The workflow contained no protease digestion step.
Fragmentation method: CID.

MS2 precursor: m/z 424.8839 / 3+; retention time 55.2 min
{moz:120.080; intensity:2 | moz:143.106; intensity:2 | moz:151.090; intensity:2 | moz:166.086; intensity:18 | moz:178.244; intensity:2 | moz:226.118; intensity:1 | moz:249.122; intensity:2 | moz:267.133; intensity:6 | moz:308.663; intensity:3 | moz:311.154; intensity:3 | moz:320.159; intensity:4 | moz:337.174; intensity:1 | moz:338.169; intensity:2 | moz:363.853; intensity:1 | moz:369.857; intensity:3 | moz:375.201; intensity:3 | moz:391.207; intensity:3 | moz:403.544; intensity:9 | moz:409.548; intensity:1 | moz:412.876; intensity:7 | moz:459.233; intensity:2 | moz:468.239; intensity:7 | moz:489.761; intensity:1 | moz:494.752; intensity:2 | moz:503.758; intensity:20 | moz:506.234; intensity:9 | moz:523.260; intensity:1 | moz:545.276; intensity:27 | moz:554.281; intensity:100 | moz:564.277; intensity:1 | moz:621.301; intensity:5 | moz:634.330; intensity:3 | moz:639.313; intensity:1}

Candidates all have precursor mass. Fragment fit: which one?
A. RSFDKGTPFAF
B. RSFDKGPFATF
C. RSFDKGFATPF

Choice B, RSFDKGPFATF. Matching the b and y ions to the spectrum gives 6 for A, 10 for B and 6 for C.

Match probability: 99%
Identified fragments: 166.086 is y1 +F; 267.133 is y2 +T; 338.169 is y3 +A; 639.313 is y6 +GPF; 391.207 is b3 +RSF; 506.234 is b4 +D; 634.330 is b5 +K; 468.239 is b8++ +GPF; 503.758 is b9++ +A; 554.281 is b10++ +T; 249.122 is y2-H2O; 320.159 is y3-H2O; 564.277 is y5-H2O; 621.301 is y6-H2O; 375.201 is y7-H2O++; 308.663 is b5-H2O++; 337.174 is b6-H2O++; 459.233 is b8-H2O++; 494.752 is b9-H2O++; 545.276 is b10-H2O++; 120.080 is immonium F